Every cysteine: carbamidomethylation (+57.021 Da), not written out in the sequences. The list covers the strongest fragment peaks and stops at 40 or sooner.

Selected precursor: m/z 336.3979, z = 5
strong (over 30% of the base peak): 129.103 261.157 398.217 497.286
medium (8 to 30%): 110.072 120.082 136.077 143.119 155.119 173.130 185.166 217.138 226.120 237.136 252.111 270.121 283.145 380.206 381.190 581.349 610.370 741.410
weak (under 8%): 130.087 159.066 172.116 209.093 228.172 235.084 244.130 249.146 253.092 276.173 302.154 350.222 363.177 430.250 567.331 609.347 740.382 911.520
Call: TVKYFKGLMLVHNK (confidence 90%)
Mods: none; Calculated monoisotopic mass: 1676.9436 Da; Precursor mass error: +5.6 ppm; Protein: Glucosamine-6-phosphate deaminase 1 (GNPDA1, P46926); Residues: 251-264; Organism: Homo sapiens
Peak annotations:
y1-H2O 129.103
y3 398.217
y2 261.157
y4 497.286
int(HN) 252.111
a2 173.130
imm. Y 136.077
y5 610.370
imm. H 110.072
int(VH) 237.136
y6 741.410
y3-NH3 381.190
y3-H2O 380.206
imm. F 120.082
y2-NH3 244.130
int(FK) 276.173
int(LVH) 350.222
int(GLM) 302.154
y4^2+ 249.146
int(KGLM) 430.250
y8 911.520
int(VK) 228.172
y1-NH3 130.087
int(KYFK) 567.331

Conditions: Derived from Homo sapiens. The protein sample was treated with trypsin for digestion. Fragmentation type: HCD.